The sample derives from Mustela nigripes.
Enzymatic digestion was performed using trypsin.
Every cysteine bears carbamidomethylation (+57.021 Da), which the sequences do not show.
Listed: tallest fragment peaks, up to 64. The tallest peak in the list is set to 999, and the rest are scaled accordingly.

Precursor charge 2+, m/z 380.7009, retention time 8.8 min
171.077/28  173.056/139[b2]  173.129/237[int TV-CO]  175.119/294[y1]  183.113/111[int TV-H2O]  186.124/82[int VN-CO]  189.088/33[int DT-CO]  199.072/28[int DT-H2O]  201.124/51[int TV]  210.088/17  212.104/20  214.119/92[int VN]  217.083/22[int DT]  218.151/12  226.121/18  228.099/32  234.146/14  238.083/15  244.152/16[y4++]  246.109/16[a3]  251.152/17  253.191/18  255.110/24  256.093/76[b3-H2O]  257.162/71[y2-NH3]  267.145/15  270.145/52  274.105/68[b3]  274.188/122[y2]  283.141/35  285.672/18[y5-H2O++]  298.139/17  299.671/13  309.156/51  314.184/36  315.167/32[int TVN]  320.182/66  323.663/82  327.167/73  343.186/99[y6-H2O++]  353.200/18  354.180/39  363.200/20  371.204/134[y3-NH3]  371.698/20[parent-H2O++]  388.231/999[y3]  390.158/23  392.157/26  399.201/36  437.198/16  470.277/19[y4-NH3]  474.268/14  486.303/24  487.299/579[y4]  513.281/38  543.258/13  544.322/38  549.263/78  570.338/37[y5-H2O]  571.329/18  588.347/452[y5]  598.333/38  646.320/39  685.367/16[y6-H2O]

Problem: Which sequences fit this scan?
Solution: GDTVNVR
Certainty: 0.99

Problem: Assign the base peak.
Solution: The peak at m/z 388.231 is y3: the last 3 residues (NVR), charge 1+.